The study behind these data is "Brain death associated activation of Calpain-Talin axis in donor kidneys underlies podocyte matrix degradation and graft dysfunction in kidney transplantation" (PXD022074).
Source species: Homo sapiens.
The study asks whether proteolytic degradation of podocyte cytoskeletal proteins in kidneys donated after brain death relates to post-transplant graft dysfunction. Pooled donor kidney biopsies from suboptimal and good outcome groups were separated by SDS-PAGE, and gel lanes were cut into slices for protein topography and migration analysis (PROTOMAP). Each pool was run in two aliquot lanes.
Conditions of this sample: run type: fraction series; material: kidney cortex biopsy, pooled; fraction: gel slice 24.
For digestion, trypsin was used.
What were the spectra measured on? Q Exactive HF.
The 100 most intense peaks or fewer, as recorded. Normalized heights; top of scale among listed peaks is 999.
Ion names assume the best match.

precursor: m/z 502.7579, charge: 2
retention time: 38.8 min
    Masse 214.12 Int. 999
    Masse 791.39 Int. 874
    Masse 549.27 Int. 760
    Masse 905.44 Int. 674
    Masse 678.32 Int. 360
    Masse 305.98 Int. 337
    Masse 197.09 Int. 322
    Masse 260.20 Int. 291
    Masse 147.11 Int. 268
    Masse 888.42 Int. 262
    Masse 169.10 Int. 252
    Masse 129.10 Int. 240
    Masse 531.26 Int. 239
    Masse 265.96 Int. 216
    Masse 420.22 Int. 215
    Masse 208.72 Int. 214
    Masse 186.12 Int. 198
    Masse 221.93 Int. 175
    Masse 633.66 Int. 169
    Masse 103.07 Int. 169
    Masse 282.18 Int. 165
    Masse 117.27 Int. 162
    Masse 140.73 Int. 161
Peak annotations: [(214.12, "b2+"), (791.39, "y6+"), (549.27, "y4+"), (905.44, "y7+"), (678.32, "y5+"), (197.09, "b2-NH3+"), (260.20, "y2+"), (147.11, "y1+"), (888.42, "y7-NH3+"), (129.10, "y1-H2O+"), (531.26, "y4-H2O+"), (420.22, "y3+"), (186.12, "a2+")]
Sequences that fit:
#1 VNLEEC[+57.0215]LK, 0.99
Modified residues: carbamidomethylation on C6
Molecular formula: C42H73N11O15S
Theoretical neutral mass: 1003.5008 Da
Error: +0.4 ppm
Share of listed intensity explained: 74%
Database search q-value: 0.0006
Protein match: Desmocollin-1 (DSC1, Q08554)
Protein's organism: Homo sapiens
Observed mass: 1003.501 Da